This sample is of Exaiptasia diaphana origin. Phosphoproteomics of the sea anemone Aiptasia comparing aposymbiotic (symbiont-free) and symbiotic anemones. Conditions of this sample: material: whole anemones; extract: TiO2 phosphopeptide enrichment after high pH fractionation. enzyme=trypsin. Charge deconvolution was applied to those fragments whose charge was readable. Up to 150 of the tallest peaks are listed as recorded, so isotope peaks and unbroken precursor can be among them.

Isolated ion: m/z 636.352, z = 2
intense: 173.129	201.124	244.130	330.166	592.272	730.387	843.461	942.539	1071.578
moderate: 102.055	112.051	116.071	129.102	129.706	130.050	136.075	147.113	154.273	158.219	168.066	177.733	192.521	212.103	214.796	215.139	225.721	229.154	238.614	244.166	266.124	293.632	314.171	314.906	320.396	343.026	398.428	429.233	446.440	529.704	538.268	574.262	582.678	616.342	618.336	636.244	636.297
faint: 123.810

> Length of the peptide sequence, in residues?
Residues: 11.

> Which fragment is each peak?
y1+ +K (147.113); y5+ (616.342); y6+ +N (730.387); y7+ +L (843.461); y8+ +V (942.539); y9+ +E (1071.578); b2+ +SL (201.124); b3+ +E (330.166); b4+ +V (429.233); y1-H2O+ (129.102); y2-NH3+ (244.130); a2+ (173.129); imm. E (102.055)

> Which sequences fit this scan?
SLEVLNLQNNK
Certainty: high, 99%

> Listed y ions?
y1, y5, y6, y7, y8 and y9.

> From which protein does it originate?
E3 ubiquitin-protein ligase LRSAM1-like (A0A913XHX7), residues 103 to 113; number of other genes with the same peptide: 1.